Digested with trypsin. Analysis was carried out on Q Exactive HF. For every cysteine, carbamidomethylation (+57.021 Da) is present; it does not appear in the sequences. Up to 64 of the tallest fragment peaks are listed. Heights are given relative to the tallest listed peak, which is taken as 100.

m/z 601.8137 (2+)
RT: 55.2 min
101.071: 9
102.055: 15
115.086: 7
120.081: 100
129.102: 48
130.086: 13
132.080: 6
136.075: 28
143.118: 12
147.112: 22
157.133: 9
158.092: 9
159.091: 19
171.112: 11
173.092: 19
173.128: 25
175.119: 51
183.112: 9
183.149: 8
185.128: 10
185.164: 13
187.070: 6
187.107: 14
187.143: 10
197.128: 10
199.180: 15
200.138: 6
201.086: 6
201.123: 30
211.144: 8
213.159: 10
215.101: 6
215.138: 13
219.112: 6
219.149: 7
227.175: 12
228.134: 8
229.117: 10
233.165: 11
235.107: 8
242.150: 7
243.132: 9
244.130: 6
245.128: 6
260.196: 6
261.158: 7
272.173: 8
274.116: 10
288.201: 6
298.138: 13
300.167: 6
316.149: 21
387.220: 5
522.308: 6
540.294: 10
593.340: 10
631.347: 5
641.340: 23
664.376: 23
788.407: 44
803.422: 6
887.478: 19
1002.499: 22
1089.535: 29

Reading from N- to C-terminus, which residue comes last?
Arginine, i.e. R.

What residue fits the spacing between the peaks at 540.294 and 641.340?
The residue mass of threonine (T) is 101.048, which matches the gap of 101.046.

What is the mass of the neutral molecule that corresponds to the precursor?
Using (m/z − 1.00728) × 2, the mass is 1201.613 Da.

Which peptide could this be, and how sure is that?
ISN(deam)VFTFAFR, probability 0.99

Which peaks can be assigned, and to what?
y1: 175.119
y4: 540.294
y5: 641.340
y6: 788.407
y7: 887.478
y8: 1002.499
y9: 1089.535
b2: 201.123
b3: 316.149
y1-NH3: 158.092
b2-H2O: 183.112
b3-H2O: 298.138
a2: 173.128
internal N(deam)V-CO: 187.107
internal N(deam)V: 215.101
internal FA: 219.112
Imm-F: 120.081

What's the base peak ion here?
At m/z 120.081: Imm-F, corresponding to the immonium ion of phenylalanine.

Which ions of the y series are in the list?
y1, y4, y5, y6, y7, y8 and y9.